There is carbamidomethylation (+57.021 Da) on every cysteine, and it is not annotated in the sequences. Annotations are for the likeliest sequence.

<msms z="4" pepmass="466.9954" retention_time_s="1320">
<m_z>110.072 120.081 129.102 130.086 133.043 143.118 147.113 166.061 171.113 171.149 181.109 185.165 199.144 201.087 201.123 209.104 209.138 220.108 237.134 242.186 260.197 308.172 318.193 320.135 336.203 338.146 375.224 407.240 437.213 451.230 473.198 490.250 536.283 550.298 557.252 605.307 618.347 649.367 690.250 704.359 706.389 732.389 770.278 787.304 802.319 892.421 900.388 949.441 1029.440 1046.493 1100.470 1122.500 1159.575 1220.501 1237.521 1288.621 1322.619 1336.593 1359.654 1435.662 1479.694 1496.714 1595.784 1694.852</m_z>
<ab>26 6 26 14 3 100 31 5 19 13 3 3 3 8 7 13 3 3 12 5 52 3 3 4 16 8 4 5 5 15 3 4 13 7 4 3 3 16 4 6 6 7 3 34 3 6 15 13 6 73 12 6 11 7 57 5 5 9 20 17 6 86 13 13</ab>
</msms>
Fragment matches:
* 110.07 = Imm-H
* 129.10 = y1-H2O+
* 130.09 = y1-NH3+
* 133.04 = Imm-C(cam)
* 143.12 = a2+
* 147.11 = y1+
* 171.11 = b2+
* 171.15 = internal VV-CO
* 181.11 = internal HA-CO
* 199.14 = internal VV
* 201.09 = internal AE
* 209.10 = internal HA
* 209.14 = internal VH-CO
* 237.13 = internal VH
* 242.19 = a3+
* 260.20 = y2+
* 308.17 = internal VHA
* 320.14 = internal HAE-H2O
* 336.20 = internal VVH
* 338.15 = internal HAE
* 375.22 = y3+
* 407.24 = internal VVHA
* 437.21 = internal VHAE
* 451.23 = internal HAEL
* 473.20 = internal NKDD
* 490.25 = y4+
* 557.25 = internal PGCNK
* 618.35 = y5+
* 706.39 = b7+
* 732.39 = y6+
* 892.42 = y7+
* 949.44 = y8+
* 1046.49 = y9+
* 1159.58 = y10+
* 1288.62 = y11+
* 1359.65 = y12+
* 1479.69 = y13-NH3+
* 1496.71 = y13+
* 1595.78 = y14+
* 1694.85 = y15+
Potential peptides:
  GLVVHAELPGCNKDDIK (prob. 0.99)
Elemental formula: C80H133N23O26S; Precursor error: +0.6 ppm; Explained intensity: 73%; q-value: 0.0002; Precursor neutral mass: 1863.952 Da

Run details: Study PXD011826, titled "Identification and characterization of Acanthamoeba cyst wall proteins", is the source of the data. The biological material was derived from Acanthamoeba castellanii str. Neff. Experimental condition: strain: Neff; material: purified mature cyst walls. For digestion, trypsin was used.